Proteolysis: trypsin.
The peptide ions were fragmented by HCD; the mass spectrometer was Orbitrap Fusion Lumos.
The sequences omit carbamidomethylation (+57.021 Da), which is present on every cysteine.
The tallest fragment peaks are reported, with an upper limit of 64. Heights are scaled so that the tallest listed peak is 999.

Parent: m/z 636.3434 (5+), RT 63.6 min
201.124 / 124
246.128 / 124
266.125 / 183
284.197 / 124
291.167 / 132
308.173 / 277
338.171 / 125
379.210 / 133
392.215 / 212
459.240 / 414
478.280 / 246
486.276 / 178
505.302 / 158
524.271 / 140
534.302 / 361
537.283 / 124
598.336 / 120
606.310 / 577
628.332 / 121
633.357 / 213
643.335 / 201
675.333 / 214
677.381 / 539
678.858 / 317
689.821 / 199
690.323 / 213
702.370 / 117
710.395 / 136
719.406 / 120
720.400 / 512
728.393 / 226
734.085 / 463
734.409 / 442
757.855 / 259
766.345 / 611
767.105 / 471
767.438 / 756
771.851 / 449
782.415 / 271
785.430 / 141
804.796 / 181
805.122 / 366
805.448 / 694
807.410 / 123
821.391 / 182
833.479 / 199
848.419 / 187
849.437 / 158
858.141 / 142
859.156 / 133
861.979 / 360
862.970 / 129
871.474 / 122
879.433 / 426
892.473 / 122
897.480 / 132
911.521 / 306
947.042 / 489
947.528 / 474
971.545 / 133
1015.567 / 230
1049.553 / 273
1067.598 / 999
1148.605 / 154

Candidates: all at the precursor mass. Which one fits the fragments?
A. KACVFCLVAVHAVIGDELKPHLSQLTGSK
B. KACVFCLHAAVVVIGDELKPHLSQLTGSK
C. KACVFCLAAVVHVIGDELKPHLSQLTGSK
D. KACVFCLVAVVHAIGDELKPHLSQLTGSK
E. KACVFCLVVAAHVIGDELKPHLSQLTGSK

Choice A, KACVFCLVAVHAVIGDELKPHLSQLTGSK.

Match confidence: 0.99
Matched peaks: 201.12 int. LS, 284.20 int. LVA, 291.17 y_3, 308.17 y_6-H2O++, 379.21 int. AVHA, 392.22 y_4, 459.24 b_4, 505.30 y_5, 534.30 y_10++, 537.28 y_15+++, 598.34 y_11++, 606.31 b_5, 633.36 y_6, 643.34 b_11++, 677.38 y_19+++, 678.86 b_12++, 702.37 y_7-H2O, 710.40 y_20+++, 719.41 y_13++, 720.40 y_7, 728.39 b_13++, 734.09 y_21+++, 766.35 b_6, 767.11 y_22+++, 767.44 y_22+++ isotope, 782.42 b_21+++, 804.80 y_23+++, 805.45 y_15++, 833.48 y_8, 858.14 y_24+++, 861.98 y_16++, 879.43 b_7, 911.52 y_17++, 947.04 y_18++, 1015.57 y_19++, 1049.55 y_10-H2O, 1067.60 y_10, 1148.61 b_10